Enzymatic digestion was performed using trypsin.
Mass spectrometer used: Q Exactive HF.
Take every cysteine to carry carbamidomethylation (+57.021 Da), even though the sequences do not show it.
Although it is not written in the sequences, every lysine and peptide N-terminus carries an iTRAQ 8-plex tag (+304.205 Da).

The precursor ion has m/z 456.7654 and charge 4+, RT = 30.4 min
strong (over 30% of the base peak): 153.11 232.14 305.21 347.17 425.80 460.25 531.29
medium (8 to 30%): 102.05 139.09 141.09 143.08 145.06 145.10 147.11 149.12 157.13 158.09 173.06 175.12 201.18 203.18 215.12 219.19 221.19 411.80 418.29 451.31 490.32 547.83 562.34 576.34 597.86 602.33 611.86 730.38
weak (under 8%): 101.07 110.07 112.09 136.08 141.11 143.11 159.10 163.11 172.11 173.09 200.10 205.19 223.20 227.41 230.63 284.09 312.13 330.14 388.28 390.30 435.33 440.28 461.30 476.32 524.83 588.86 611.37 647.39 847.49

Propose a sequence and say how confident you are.
1) IKEN(+0.98)GAAALDGR (confidence 0.98)

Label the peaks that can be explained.
232.14 y2, 347.17 y3, 425.80 b2²⁺, 531.29 y5, 460.25 y4, 418.29 b1, 576.34 b5²⁺, 490.32 b3²⁺, 547.83 b4²⁺, 602.33 y6, 175.12 y1, 158.09 y1-NH3, 611.86 b6²⁺, 102.05 imm E, 143.08 AA internal, 215.12 y2-NH3, 145.06 N(+0.98)G-CO internal, 173.06 N(+0.98)G internal, 730.38 y8, 112.09 imm R-NH3, 230.63 y4²⁺, 330.14 y3-NH3, 647.39 b7²⁺, 390.30 a1, 200.10 GAA internal

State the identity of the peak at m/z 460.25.
For m/z 460.25, the assignment is y4: the last 4 residues (LDGR), charge 1+.

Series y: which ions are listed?
y1, y2, y3, y4, y5, y6 and y8.

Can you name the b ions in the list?
b1, b2, b3, b4, b5, b6 and b7.